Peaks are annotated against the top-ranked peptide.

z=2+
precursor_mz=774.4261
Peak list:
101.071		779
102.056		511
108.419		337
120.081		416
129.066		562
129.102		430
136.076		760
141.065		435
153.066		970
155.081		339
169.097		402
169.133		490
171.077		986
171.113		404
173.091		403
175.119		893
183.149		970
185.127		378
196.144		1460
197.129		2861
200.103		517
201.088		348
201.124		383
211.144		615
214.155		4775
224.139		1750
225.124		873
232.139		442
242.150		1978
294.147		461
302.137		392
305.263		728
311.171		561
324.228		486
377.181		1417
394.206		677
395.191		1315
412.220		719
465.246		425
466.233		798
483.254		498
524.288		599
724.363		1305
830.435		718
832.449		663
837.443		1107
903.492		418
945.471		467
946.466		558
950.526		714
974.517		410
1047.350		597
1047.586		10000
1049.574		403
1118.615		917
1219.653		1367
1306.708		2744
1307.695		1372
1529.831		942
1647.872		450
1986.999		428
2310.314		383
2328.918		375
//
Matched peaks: y1 (175.119) | y4 (524.288) | y6 (724.363) | y7 (837.443) | y8 (950.526) | y9 (1047.586) | y10 (1118.615) | y11 (1219.653) | y12 (1306.708) | b2 (242.150) | b2-18 (224.139) | b2-17 (225.124) | b3-18 (311.171) | b4-18 (412.220) | b5-18 (483.254) | a1 (101.071) | a2 (214.155) | internal TA-18 (155.081) | internal AP (169.097) | internal TA (173.091) | internal PL-28 (183.149) | internal LA (185.127) | internal AE (201.088) | internal LS (201.124) | internal PL (211.144) | internal AET (302.137) | internal PLL (324.228) | immonium E (102.056) | immonium F (120.081)
Call: QLSTAPLLAETFTR (confident)
Mods: none
Formula: C69H114N18O22
Intensity explained: 60%
Bonds covered: 9 of 13
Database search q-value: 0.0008
Source protein: Ribose-phosphate pyrophosphokinase (prsA, Q0KEP8)
Species: Cupriavidus necator
Measured neutral mass: 1546.838 Da
Order not fixed by the main ion series: Q1-L2, A9-E10, T11-T13

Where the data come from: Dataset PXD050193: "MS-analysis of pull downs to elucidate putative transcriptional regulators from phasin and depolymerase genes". The sample material stems from Cupriavidus necator H16. Sample details: strain: Re2058/pCB113 (derived from H16); material: promoter pull-down eluate from crude protein extract; medium: mineral salts medium with canola oil and urea; treatment: promoter DNA pull-down. Proteins were digested with trypsin. Note that the instrument was Q Exactive HF. Processing: isotope clusters collapsed and converted to charge 1; other peaks left as measured.